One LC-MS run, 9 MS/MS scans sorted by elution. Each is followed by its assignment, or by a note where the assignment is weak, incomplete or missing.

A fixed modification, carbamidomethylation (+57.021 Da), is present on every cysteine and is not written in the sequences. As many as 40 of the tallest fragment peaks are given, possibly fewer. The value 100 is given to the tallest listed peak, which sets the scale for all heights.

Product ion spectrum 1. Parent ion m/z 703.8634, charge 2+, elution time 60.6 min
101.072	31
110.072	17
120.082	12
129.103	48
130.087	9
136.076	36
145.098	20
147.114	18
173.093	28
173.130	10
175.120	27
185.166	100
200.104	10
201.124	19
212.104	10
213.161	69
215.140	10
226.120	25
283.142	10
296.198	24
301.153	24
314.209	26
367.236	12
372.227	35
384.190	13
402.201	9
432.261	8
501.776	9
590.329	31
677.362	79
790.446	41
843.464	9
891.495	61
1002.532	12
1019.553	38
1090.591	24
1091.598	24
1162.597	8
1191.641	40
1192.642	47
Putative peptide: DKGTGISPFMPQK with an M+1 precursor (85%)
Explained peaks: {"147.114": "y1", "372.227": "y3", "1162.597": "y11", "301.153": "b3", "402.201": "b4", "129.103": "y1-H2O", "130.087": "y1-NH3", "226.120": "b2-H2O", "283.142": "b3-H2O", "384.190": "b4-H2O", "101.072": "imm. Q", "120.082": "imm. F"}

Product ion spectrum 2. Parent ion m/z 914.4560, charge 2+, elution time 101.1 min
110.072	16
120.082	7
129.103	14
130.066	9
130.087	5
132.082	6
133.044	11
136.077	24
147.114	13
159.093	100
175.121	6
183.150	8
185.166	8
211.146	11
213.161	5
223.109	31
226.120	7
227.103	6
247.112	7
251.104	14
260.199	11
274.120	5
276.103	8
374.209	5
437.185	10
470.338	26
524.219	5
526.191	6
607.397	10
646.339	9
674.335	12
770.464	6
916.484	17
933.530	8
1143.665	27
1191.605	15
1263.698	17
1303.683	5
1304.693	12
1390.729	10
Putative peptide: SYWSCPIYYHPIIK with an M+1 precursor (99%)
Explained peaks: {"147.114": "y1", "260.199": "y2", "470.338": "y4", "607.397": "y5", "770.464": "y6", "933.530": "y7", "1143.665": "y9", "1390.729": "y11", "251.104": "b2", "437.185": "b3", "524.219": "b4", "129.103": "y1-H2O", "130.087": "y1-NH3", "223.109": "a2", "183.150": "PI-CO internal", "211.146": "PI internal", "274.120": "WS internal", "374.209": "PIY internal", "674.335": "PIYYH internal", "110.072": "imm. H", "133.044": "imm. C(cam)", "136.077": "imm. Y", "159.093": "imm. W"}

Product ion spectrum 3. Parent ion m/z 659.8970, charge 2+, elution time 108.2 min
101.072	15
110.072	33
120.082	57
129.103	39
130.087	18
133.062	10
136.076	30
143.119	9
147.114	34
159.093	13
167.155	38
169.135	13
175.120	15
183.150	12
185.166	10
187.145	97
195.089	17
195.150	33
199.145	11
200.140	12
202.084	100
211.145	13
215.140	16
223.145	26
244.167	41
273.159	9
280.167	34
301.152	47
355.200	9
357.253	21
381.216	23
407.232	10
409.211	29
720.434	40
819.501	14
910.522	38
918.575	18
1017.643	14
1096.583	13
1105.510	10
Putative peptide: SNVVVVPLSYIK with an M+1 precursor (99%)
Explained peaks: {"147.114": "y1", "720.434": "y6", "819.501": "y7", "918.575": "y8", "1017.643": "y9", "202.084": "b2", "301.152": "b3", "129.103": "y1-H2O", "130.087": "y1-NH3", "273.159": "a3", "136.076": "imm. Y"}

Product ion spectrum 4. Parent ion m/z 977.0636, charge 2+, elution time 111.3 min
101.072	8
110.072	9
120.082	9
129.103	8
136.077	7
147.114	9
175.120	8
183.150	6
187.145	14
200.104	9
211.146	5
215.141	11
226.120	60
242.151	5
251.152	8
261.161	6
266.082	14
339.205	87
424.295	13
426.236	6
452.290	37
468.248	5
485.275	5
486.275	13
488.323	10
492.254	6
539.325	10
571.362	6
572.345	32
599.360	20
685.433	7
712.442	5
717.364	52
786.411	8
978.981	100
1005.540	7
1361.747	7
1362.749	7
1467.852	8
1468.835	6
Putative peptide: TIAQAPLQETTIIPQLSK with an M+1 precursor (80%)
Explained peaks: {"147.114": "y1", "572.345": "y5", "685.433": "y6", "1467.852": "y13", "215.141": "b2", "485.275": "b5", "129.103": "y1-H2O", "468.248": "b5-NH3", "187.145": "a2", "101.072": "imm. Q"}

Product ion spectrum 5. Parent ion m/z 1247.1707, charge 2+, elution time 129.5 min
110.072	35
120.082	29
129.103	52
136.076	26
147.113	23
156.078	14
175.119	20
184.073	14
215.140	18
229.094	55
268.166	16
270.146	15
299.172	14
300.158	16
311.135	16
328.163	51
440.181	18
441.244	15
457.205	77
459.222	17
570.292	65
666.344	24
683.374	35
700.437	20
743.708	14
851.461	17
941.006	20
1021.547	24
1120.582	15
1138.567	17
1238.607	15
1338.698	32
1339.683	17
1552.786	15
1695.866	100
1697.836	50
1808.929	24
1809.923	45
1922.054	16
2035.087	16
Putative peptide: NNVELILPVDFVTADKFDKDAK with an M+2 precursor (90%)
Explained peaks: {"147.113": "y1", "851.461": "y7", "1138.567": "y10", "1695.866": "y15", "1808.929": "y16", "1922.054": "y17", "2035.087": "y18", "229.094": "b2", "328.163": "b3", "457.205": "b4", "570.292": "b5", "683.374": "b6", "129.103": "y1-H2O", "1120.582": "y10-H2O", "311.135": "b3-NH3", "440.181": "b4-NH3", "666.344": "b6-NH3", "459.222": "PVDF internal", "120.082": "imm. F", "1809.923": "y16 isotope"}

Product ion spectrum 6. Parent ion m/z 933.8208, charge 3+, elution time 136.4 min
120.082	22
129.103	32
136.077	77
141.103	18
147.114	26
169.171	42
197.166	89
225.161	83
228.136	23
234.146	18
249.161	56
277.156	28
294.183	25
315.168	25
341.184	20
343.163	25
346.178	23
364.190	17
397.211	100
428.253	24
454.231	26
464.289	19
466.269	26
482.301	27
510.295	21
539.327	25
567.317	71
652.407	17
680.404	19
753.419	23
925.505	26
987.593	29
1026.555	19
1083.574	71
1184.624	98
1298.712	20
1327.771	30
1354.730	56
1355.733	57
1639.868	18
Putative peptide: IYSLNIICDESYPDKPPIVTFVSK with an M+1 precursor (85%)
Explained peaks: {"147.114": "y1", "234.146": "y2", "680.404": "y6", "987.593": "y9", "1327.771": "y12", "277.156": "b2", "364.190": "b3", "129.103": "y1-H2O", "346.178": "b3-H2O", "249.161": "a2", "315.168": "SLN internal", "341.184": "PDK internal", "428.253": "SLNI internal", "120.082": "imm. F", "136.077": "imm. Y"}

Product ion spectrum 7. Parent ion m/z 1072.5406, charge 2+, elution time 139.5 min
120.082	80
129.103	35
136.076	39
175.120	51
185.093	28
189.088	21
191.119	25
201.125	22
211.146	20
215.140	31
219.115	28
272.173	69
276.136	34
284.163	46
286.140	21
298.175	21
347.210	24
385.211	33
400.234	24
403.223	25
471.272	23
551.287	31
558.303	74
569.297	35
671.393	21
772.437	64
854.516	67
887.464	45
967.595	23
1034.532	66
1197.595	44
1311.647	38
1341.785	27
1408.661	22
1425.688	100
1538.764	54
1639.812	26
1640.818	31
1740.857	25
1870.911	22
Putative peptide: STLTTTINNYFDTISAQPR with an M+1 precursor (99%)
Explained peaks: {"175.120": "y1", "272.173": "y2", "400.234": "y3", "471.272": "y4", "558.303": "y5", "671.393": "y6", "772.437": "y7", "887.464": "y8", "1034.532": "y9", "1197.595": "y10", "1311.647": "y11", "1425.688": "y12", "1538.764": "y13", "1639.812": "y14", "1740.857": "y15", "189.088": "b2", "403.223": "b4", "1408.661": "y12-NH3", "284.163": "b3-H2O", "385.211": "b4-H2O", "201.125": "IS internal", "215.140": "TL internal", "120.082": "imm. F", "136.076": "imm. Y", "1640.818": "y14 isotope"}

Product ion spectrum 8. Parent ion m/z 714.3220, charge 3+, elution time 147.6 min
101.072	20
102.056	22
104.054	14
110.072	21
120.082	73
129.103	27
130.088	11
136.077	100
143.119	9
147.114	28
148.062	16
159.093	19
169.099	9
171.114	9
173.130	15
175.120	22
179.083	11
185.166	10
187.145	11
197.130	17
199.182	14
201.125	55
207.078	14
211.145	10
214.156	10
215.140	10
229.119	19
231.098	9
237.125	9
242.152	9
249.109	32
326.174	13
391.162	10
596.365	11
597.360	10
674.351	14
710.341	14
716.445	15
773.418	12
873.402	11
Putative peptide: DIFQDIYENEYASEFEK with an M+1 precursor (75%)
Explained peaks: {"147.114": "y1", "710.341": "y6", "873.402": "y7", "229.119": "b2", "129.103": "y1-H2O", "130.088": "y1-NH3", "201.125": "a2", "391.162": "FQD internal", "101.072": "imm. Q", "102.056": "imm. E", "120.082": "imm. F", "136.077": "imm. Y"}

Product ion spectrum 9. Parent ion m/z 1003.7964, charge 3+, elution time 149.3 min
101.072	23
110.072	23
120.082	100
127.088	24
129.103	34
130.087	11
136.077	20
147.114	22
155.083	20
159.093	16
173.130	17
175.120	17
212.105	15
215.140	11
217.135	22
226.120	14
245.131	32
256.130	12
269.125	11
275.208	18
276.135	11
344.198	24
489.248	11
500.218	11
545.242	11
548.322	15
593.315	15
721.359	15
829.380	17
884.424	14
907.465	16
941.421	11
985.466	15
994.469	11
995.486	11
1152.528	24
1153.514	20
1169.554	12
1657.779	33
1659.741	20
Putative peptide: GPTNFGWDSIFQPNGFEQTYAEMDKK with an M+2 precursor (85%)
Explained peaks: {"147.114": "y1", "275.208": "y2", "721.359": "y6", "884.424": "y7", "985.466": "y8", "1657.779": "y14", "829.380": "y14^2+", "155.083": "b2", "256.130": "b3", "129.103": "y1-H2O", "130.087": "y1-NH3", "500.218": "b5-NH3", "127.088": "a2", "212.105": "PN internal", "226.120": "QP internal", "269.125": "PNG internal", "276.135": "FQ internal", "545.242": "PNGFE internal", "101.072": "imm. Q", "120.082": "imm. F", "136.077": "imm. Y", "159.093": "imm. W"}

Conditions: Source organism: Candida albicans. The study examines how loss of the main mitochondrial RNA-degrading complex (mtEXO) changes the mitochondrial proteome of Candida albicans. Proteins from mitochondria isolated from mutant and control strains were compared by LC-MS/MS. Recorded for this sample: material: isolated mitochondria; extract: FASP trypsin digest. Protease used: trypsin. Acquisition details: instrument LTQ Orbitrap Elite, fragmentation HCD.